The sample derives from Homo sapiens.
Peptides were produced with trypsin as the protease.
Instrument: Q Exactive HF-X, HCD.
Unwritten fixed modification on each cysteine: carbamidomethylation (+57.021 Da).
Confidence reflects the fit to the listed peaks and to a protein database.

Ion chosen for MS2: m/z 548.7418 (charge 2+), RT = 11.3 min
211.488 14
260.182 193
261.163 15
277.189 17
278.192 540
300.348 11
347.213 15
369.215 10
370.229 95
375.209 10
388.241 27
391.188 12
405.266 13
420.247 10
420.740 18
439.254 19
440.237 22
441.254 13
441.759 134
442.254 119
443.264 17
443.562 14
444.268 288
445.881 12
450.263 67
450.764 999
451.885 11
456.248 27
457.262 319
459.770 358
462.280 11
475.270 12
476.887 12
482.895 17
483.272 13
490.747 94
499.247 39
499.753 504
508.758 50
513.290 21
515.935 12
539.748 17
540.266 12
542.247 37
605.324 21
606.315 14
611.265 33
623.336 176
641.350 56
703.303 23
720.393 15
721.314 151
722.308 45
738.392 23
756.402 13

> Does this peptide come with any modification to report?
Yes, namely a heavy SILAC label on R1, phosphorylation on S4, phosphorylation on S6 and a heavy SILAC label on R8.

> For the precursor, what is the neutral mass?
The expression (m/z − 1.00728) × 2 evaluates to 1095.469 Da.

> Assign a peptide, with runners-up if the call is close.
R(+6)PQS(ph)PS(ph)PR(+6) (0.99)

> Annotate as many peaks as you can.
- b2, 260.182
- y2-NH3, 261.163
- y2, 278.192
- y3-H3PO4, 347.213
- b3-H2O, 370.229
- b3, 388.241
- y4-H3PO4, 444.268
- b4-H3PO4, 457.262
- precursor-H3PO4²⁺, 499.753
- y4, 542.247
- y5-H3PO4, 611.265
- b6-H3PO4, 721.314

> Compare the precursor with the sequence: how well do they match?
The computed m/z is 548.7406; the error is therefore +2.2 ppm.

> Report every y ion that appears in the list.
y2 and y4.